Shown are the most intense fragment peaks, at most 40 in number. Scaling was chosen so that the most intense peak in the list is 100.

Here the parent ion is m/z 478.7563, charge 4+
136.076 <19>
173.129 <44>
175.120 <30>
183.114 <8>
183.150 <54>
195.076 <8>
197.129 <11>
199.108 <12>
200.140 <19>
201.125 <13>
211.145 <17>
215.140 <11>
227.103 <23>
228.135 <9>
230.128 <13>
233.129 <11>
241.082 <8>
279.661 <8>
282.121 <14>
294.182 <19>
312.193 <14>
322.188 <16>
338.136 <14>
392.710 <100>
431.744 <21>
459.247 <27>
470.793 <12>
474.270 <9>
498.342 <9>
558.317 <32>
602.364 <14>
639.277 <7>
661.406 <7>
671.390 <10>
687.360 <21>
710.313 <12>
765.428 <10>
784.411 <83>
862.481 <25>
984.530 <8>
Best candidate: SGHIEDAINIPYKEIGR
Conf.: 0.99
Mods: none; Theoretical neutral mass: 1910.9850 Da; Bond coverage: 8 of 16; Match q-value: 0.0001; Protein match: Strongly similar to rhodanese sulfur transferase and phage shock protein pspE (pspE, Q1Q340); Neutral mass: 1910.996 Da; Order not fixed by the main ion series: S1-H3, I4-D6, I8-I10, E14-G16
Peak annotations: Y immonium 136.08, y1 175.12, b3 282.12, y7++ 431.74, y4 474.27, y5 602.36, b6 639.28, b7 710.31, y6 765.43, y7 862.48

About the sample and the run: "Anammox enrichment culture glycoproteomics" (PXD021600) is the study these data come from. The study covers Candidatus Kuenenia stuttgartensis and Candidatus Brocadia sapporoensis. Sample conditions: material: enrichment culture biomass. The sample was digested using trypsin. For these measurements the instrument was Q Exactive and fragmentation was done by HCD.